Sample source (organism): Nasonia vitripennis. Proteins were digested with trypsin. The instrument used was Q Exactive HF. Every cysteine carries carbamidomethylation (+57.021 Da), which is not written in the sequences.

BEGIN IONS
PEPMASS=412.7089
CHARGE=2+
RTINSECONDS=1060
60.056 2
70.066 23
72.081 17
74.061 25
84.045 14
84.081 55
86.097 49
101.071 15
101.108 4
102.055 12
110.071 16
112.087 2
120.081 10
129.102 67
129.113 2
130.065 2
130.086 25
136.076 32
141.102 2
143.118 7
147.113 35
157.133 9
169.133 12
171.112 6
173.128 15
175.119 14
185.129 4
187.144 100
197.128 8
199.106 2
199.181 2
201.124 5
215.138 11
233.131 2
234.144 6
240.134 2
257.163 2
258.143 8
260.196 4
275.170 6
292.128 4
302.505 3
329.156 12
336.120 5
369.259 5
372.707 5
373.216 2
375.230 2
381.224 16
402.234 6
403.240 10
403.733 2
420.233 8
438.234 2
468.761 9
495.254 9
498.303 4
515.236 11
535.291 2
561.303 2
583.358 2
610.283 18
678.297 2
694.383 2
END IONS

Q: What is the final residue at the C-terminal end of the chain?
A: K, that is, lysine.

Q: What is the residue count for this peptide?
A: Residues: 7.

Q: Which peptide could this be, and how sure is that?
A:
1. TLDGYQK: 90%

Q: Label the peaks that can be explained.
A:
| m/z | ion |
|---|---|
| 74.061 | a1 |
| 84.045 | imm Q-17 |
| 84.081 | imm K-17 |
| 86.097 | imm L/I |
| 101.071 | imm Q |
| 101.108 | imm K |
| 129.102 | y1-18 |
| 130.086 | y1-17 |
| 136.076 | imm Y |
| 147.113 | y1 |
| 187.144 | a2 |
| 197.128 | b2-18 |
| 215.138 | b2 |
| 258.143 | y2-17 |
| 275.170 | y2 |
| 292.128 | int YQ |
| 336.120 | int DGY |
| 438.234 | y3 |
| 495.254 | y4 |
| 610.283 | y5 |

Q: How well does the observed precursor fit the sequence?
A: Expected m/z 412.7111; deviation -5.3 ppm.